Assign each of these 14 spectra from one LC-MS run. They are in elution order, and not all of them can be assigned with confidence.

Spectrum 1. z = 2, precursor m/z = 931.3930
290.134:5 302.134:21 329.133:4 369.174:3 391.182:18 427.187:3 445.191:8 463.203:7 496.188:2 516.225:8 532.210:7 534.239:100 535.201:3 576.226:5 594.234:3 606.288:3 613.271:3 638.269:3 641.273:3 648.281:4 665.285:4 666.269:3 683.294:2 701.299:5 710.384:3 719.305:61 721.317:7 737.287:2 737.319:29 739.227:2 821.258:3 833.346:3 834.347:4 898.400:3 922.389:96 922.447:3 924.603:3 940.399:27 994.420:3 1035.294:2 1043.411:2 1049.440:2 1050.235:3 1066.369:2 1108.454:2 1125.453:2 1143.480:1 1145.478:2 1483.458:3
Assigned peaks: no assignments
Peptide candidates: unassigned
Observed mass: 1860.771 Da

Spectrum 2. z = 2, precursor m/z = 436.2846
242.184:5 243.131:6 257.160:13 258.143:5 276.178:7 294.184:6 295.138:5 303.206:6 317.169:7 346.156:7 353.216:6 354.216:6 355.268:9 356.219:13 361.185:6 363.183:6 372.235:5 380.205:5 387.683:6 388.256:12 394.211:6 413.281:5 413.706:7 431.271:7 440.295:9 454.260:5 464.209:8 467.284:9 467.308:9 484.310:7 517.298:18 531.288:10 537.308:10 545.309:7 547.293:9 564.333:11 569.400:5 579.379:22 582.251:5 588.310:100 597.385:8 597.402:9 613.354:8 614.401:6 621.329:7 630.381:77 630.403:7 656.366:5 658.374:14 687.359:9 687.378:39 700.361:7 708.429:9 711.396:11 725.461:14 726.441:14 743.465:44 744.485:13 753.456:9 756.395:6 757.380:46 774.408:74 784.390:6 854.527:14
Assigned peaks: 630.381 = y5, 743.465 = y6, 579.379 = b5-18, 517.298 = y4, 726.441 = y6-17, 725.461 = b6, 257.160 = y2-18, 356.219 = int. LIE, 388.256 = y3, 467.284 = b4-17, 597.402 = b5, 708.429 = b6-17, 355.268 = b3, 613.354 = y5-17, 484.310 = b4, 258.143 = y2-17, 569.400 = a5, 242.184 = b2, 372.235 = y6(2+)
Peptide candidates:
1) KLIELQK	0.85
PTMs: none
Elemental formula: C40H74N10O11
Observed mass: 870.555 Da

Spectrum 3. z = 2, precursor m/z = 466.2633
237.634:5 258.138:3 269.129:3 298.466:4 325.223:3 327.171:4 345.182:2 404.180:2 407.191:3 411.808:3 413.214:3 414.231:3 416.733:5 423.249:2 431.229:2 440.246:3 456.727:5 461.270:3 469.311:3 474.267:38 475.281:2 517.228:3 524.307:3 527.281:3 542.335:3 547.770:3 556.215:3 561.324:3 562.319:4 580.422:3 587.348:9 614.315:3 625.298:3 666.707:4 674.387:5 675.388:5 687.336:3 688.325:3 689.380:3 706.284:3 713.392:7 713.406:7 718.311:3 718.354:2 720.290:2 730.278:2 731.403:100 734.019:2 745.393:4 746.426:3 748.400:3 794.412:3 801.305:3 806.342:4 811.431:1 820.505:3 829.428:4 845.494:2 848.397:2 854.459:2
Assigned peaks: no assignments
Peptide candidates: unidentified
Observed mass: 930.512 Da

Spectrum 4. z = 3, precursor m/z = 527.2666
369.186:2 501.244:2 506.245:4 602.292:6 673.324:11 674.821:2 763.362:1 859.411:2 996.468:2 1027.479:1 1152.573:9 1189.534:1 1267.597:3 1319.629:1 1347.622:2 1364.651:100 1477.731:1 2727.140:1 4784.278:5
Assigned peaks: no assignments
Peptide candidates: unknown
Observed mass: 1578.778 Da
Several fragments fit a peptide of similar m/z: TIPDRHWATYYR (3+, m/z 526.93): 501.244 = y3, 602.292 = y4, 859.411 = y6, 996.468 = y7, 1152.573 = y8, 1267.597 = y9, 1364.651 = y10, 1477.731 = y11

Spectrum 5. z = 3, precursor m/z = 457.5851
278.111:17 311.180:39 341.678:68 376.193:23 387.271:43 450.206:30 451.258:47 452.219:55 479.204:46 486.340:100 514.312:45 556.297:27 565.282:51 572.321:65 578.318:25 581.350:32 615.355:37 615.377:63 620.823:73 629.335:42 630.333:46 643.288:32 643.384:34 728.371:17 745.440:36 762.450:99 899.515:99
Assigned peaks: 620.823 = y11-17(2+), 572.321 = y10(2+), 387.271 = y3, 629.335 = y11(2+)
Peptide candidates:
1) INSWLGSEPVLR	0.35
Observed mass: 1369.733 Da

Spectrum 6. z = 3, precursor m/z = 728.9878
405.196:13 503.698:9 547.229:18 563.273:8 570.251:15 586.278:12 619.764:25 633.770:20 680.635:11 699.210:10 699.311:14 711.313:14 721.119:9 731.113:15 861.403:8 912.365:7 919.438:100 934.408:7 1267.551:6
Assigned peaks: no assignments
Peptide candidates: no peptide assigned
Observed mass: 2183.942 Da

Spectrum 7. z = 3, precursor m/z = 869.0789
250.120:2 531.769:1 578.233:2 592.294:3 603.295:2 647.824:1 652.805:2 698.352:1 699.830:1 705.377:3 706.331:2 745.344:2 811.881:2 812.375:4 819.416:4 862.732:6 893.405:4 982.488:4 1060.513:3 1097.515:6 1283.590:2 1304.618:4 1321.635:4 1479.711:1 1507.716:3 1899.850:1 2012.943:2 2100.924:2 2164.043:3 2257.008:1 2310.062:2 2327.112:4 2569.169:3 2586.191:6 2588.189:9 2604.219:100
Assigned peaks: no assignments
Peptide candidates: none found
Observed mass: 2604.215 Da
Several fragments fit a peptide of similar m/z: NYYHKPVASFNWDYNINETTK (3+, m/z 868.74): 578.233 = b4, 592.294 = y5, 705.377 = y6, 706.331 = b5, 819.416 = y7, 982.488 = y8, 1097.515 = y9, 1283.590 = y10, 1321.635 = b11, 1507.716 = b12, 1899.850 = b15, 2164.043 = y18, 2327.112 = y19

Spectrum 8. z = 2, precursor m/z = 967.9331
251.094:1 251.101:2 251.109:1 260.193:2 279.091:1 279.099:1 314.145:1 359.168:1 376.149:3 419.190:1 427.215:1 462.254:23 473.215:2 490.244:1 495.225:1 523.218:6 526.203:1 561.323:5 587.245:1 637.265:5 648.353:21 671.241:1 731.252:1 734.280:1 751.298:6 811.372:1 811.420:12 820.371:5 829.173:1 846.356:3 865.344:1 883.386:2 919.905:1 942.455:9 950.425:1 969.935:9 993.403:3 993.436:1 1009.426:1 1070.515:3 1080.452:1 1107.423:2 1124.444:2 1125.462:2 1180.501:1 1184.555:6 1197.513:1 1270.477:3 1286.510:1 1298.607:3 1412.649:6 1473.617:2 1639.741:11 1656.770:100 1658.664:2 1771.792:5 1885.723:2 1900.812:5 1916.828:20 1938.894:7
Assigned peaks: no assignments
Peptide candidates: no peptide assigned
Observed mass: 1933.852 Da
Several fragments fit a peptide of similar m/z: YDPFNNNQMYSVNSIK (2+, m/z 967.44): 279.099 = b2, 376.149 = b3, 523.218 = b4, 637.265 = b5, 865.344 = b7, 993.403 = b8, 1124.444 = b9, 1473.617 = b12

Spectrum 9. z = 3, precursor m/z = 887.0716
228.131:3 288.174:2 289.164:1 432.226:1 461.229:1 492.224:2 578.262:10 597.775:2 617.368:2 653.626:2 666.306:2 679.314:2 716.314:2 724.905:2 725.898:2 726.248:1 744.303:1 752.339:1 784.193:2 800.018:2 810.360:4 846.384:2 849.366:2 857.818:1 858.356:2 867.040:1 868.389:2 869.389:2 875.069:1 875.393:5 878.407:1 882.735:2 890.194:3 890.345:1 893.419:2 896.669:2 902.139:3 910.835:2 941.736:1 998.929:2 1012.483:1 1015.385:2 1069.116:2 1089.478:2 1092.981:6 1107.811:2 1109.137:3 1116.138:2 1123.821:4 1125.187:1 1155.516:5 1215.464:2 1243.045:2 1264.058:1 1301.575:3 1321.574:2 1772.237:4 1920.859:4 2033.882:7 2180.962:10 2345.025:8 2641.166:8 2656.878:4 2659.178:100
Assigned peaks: no assignments
Peptide candidates: none found
Observed mass: 2658.193 Da

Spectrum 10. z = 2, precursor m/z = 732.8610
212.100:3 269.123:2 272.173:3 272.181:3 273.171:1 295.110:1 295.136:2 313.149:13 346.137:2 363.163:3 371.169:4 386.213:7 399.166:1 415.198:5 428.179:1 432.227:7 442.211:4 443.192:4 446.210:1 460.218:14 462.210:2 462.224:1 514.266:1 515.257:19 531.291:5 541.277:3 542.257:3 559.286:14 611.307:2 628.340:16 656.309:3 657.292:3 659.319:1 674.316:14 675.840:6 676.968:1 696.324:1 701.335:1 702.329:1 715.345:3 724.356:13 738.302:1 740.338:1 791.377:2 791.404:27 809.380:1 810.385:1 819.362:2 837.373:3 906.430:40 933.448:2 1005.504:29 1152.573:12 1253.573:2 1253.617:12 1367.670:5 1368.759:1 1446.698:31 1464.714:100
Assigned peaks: no assignments
Peptide candidates: unidentified
Observed mass: 1463.707 Da

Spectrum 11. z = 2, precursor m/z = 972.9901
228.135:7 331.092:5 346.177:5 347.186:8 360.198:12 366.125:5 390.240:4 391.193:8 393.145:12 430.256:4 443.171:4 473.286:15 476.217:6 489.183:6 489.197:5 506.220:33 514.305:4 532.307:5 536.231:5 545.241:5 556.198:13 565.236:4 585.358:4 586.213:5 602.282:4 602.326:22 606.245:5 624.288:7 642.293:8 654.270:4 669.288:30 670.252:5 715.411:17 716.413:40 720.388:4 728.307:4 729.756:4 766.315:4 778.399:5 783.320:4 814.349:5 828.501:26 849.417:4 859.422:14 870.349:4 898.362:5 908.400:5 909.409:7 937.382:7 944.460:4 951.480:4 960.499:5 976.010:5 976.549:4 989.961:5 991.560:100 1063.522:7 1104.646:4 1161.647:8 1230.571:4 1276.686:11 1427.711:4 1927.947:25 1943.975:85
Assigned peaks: no assignments
Peptide candidates: none found
Observed mass: 1943.966 Da
Several fragments fit a peptide of similar m/z: LNYDYNGIYLLELNAR (2+, m/z 972.50): 228.135 = b2, 360.198 = y3, 473.286 = y4, 602.326 = y5, 669.288 = b5, 715.411 = y6, 991.560 = y8, 1104.646 = y9

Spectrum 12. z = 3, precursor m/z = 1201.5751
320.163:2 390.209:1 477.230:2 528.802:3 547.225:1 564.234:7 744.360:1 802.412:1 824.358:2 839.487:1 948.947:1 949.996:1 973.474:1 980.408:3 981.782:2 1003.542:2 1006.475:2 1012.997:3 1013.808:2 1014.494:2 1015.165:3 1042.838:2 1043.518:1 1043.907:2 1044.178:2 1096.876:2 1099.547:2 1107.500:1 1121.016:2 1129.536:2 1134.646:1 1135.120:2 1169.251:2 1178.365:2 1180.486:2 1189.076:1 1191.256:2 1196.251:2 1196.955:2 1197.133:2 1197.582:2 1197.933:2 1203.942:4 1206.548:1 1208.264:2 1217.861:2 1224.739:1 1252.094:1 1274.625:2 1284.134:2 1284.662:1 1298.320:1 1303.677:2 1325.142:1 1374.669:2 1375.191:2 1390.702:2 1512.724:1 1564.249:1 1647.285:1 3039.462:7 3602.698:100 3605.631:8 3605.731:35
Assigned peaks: 3602.698 = parent, 3039.462 = y25, 564.234 = b5, 320.163 = a3, 824.358 = b7, 1374.669 = y11, 1284.134 = y21(2+), 1099.547 = y18(2+), 839.487 = y7
Peptide candidates:
1) FAEESPYPDLQQLYDVVYAQEDYPFTPHKL	0.60
Observed mass: 3601.703 Da

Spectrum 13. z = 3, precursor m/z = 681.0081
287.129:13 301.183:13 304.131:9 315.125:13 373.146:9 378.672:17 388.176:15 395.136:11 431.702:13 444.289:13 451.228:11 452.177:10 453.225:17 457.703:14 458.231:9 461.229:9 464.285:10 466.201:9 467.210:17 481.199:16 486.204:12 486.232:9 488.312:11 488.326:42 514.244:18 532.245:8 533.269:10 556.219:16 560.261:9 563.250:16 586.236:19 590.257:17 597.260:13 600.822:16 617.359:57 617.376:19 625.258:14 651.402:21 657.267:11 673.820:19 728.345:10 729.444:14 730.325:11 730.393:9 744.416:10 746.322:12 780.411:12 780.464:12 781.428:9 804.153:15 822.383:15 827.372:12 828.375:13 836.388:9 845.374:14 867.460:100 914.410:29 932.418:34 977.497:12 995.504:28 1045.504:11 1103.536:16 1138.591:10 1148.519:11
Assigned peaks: 867.460 = y7, 617.359 = y5, 488.326 = y4, 932.418 = b10, 914.410 = b10-18, 995.504 = y9, 845.374 = b9, 828.375 = b9-18+i, 780.411 = y6, 827.372 = b9-18, 977.497 = y9-18, 1045.504 = b11, 461.229 = y8-17(2+), 304.131 = int. MTA
Peptide candidates:
1) VGDAAQMTASLGASYEVLTR selected as M+1	0.90
PTMs: none
Elemental formula: C86H142N24O31S
Observed mass: 2040.002 Da (M+1 peak)

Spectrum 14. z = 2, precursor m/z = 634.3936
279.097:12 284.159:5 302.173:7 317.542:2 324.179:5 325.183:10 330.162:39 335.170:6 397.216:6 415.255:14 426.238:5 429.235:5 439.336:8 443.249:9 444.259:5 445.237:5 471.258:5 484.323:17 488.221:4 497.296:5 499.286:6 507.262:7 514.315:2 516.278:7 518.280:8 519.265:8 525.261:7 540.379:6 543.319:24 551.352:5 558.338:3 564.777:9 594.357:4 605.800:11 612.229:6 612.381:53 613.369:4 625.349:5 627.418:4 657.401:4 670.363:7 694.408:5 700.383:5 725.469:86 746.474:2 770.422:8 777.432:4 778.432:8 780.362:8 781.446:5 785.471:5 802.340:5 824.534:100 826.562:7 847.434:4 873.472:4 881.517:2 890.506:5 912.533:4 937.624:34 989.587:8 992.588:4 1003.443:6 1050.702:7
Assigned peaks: 824.534 = y7, 725.469 = y6, 612.381 = y5, 330.162 = b3, 937.624 = y8, 484.323 = y4, 415.255 = a4, 443.249 = b4, 302.173 = a3, 1050.702 = y9
Peptide candidates:
1) TDLIVIQPLVR selected as M+1	0.90
PTMs: none
Elemental formula: C58H103N15O16
Observed mass: 1266.773 Da (M+1 peak)

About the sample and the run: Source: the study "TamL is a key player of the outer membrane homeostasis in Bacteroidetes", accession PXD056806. The sample was obtained from Flavobacterium johnsoniae. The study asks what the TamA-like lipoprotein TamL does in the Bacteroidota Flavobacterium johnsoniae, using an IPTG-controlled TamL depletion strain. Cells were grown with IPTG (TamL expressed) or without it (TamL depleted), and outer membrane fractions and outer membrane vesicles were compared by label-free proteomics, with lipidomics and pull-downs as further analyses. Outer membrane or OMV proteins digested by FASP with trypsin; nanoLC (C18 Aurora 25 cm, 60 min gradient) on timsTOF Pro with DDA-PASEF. The digesting enzyme was trypsin. The mass spectrometer used for acquisition was timsTOF Pro.